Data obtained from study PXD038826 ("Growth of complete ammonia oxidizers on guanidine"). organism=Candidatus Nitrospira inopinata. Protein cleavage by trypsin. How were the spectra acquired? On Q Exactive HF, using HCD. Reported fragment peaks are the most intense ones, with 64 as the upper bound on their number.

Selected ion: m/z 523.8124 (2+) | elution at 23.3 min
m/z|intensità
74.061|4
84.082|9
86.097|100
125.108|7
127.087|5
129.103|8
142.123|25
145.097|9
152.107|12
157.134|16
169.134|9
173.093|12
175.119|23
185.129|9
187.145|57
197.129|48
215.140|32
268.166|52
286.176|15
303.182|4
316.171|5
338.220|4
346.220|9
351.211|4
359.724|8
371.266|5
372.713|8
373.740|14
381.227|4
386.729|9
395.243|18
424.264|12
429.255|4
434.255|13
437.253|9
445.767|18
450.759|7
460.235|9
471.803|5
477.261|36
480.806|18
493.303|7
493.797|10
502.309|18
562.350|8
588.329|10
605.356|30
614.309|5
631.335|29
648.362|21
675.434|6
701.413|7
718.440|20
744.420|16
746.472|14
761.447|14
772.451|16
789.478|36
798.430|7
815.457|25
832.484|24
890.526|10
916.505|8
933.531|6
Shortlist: no peptide assigned
Precursor neutral mass: 1045.610 Da